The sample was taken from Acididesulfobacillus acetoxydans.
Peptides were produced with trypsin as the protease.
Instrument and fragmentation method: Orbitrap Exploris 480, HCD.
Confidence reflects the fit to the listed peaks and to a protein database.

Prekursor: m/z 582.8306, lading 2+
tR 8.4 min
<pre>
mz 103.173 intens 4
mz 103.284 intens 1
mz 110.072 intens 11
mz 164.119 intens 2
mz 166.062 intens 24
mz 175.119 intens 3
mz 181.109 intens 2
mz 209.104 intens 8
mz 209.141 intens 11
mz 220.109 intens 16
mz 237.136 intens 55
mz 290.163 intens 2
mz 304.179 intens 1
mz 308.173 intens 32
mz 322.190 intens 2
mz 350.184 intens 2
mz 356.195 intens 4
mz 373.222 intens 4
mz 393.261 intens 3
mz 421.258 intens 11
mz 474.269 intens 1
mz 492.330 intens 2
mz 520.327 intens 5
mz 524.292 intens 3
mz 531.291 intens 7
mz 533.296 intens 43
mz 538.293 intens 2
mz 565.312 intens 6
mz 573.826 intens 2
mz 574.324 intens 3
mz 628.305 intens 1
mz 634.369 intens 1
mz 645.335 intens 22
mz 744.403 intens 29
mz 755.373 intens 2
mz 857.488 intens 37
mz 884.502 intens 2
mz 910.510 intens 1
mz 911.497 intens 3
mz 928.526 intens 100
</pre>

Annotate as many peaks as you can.
mz,ion
110.072,Imm-H
175.119,y1
181.109,internal HA-CO
209.104,internal HA
209.141,a2
237.136,b2
290.163,b3-H2O
308.173,b3
322.190,internal HAL
356.195,y3-NH3
373.222,y3
393.261,a4
421.258,b4
474.269,y4
492.330,a5
520.327,b5
524.292,y10-H2O 2+
531.291,y5
533.296,y10 2+
573.826,p-H2O 2+
574.324,p-H2O 2+ isotope
628.305,y6-NH3
634.369,b6
645.335,y6
744.403,y7
857.488,y8
910.510,y9-H2O
911.497,y9-NH3
928.526,y9

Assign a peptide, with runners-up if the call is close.
VHALVNGTPTR
Match probability: 99%
Alternatives: nothing close

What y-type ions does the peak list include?
y1, y3, y4, y5, y6, y7, y8, y9 and y10.

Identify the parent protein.
Large ribosomal subunit protein bL28 (rpmB, A0A8S0Y022), residues 36 to 46.